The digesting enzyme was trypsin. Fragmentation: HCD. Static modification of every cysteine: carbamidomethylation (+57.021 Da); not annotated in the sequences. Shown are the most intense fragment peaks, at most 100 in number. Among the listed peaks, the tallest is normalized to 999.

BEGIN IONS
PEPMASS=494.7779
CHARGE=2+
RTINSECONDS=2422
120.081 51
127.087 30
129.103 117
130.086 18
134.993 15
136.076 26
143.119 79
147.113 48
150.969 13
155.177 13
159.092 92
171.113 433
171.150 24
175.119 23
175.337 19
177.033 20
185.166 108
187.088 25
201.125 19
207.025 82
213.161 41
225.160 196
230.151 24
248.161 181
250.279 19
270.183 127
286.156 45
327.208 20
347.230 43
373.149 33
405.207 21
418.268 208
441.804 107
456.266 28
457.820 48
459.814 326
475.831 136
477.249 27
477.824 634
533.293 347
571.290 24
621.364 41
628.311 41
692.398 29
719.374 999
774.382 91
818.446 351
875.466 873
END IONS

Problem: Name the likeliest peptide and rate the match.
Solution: IGVWN[Deamidated]AVTK [99%]

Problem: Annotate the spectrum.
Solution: 129.10 -> y1-H2O; 130.09 -> y1-NH3; 143.12 -> a2; 147.11 -> y1; 159.09 -> W immonium; 171.11 -> b2; 201.13 -> y4-NH3^2; 230.15 -> y2-H2O; 248.16 -> y2; 270.18 -> b3; 286.16 -> VW internal; 347.23 -> y3; 418.27 -> y4; 456.27 -> b4; 533.29 -> y5; 571.29 -> b5; 719.37 -> y6; 818.45 -> y7; 875.47 -> y8

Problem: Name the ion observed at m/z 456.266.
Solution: At m/z 456.266: b4, corresponding to the first 4 residues (IGVW), charge 1+.

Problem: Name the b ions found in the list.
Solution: b2, b3, b4 and b5.

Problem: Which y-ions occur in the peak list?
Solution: y1, y2, y3, y4, y5, y6, y7 and y8.